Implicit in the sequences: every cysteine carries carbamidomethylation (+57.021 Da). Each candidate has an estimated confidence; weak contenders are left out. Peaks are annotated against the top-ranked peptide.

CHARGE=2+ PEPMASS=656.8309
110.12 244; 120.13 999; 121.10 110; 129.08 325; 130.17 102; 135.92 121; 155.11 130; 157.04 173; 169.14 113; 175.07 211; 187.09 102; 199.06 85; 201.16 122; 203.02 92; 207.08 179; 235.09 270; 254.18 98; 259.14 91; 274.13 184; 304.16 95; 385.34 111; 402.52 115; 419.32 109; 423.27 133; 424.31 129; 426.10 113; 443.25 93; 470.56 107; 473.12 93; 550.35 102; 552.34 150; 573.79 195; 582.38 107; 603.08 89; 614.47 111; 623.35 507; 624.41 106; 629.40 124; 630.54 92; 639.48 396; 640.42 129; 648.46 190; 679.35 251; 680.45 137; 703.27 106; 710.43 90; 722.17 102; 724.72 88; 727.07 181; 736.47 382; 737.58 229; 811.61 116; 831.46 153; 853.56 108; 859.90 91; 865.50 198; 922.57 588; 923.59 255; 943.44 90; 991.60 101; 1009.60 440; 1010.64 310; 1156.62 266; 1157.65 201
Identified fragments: 175.07: y1 +R, 423.27: y3 +FT, 552.34: y4 +E, 623.35: y5 +A, 736.47: y6 +I, 865.50: y7 +E, 922.57: y8 +G, 1009.60: y9 +S, 1156.62: y10 +F, 304.16: b3 +GVF, 129.08: a2, 120.13: immonium F, 624.41: y5 iso1, 737.58: y6 iso1, 923.59: y8 iso1, 1010.64: y9 iso1, 1157.65: y10 iso1
Suggested sequence: GVFSGEIAEFTR
Chance of being right: 99%
Chemical formula: C59H89N15O19; Monoisotopic mass: 1311.6459 Da; Cleavages seen: 9 of 11; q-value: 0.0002; Source protein: ubiquitinyl hydrolase 1 (TGME49_288510, S8G806); Taxon: Toxoplasma gondii

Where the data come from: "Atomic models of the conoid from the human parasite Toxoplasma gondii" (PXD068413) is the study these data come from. Source organism: Toxoplasma gondii. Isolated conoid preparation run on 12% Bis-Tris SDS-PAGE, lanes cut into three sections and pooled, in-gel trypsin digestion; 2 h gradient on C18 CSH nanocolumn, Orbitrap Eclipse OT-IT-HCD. Enzymatic digestion was performed using trypsin. The measurements were made on Orbitrap Eclipse. MS2 resolution: low (0.5 m/z tolerance).